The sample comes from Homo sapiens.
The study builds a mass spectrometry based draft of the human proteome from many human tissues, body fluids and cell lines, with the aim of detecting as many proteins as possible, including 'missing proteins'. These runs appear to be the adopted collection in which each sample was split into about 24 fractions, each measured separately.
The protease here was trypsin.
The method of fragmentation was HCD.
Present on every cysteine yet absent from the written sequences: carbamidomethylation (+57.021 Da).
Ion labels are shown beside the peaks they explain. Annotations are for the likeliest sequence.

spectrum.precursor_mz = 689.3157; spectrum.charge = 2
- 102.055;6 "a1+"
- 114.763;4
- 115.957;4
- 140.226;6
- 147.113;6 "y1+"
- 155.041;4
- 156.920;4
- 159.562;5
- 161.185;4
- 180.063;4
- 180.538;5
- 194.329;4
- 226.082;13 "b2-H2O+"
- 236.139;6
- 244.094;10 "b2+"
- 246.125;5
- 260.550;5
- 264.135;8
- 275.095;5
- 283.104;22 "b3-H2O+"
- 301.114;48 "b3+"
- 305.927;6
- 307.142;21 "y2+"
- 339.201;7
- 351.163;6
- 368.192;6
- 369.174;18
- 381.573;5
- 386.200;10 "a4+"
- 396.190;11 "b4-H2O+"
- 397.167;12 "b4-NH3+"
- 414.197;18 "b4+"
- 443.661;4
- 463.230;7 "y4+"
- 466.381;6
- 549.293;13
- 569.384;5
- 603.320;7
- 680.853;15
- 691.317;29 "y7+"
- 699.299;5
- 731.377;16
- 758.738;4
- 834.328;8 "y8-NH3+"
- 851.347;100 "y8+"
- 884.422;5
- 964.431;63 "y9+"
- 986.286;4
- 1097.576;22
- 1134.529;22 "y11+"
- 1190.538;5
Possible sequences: {"[Acetyl]-SNGLICGGNGVCK": "99%"}
Molecular formula: C54H92N18O20S2
Backbone bonds with an ion: 8 of 12
From protein: Integrin beta-1 (ITGB1, P05556)
Protein's organism: Homo sapiens
Residues whose order the peaks leave open: S1-N2, G7-N9, G10-V11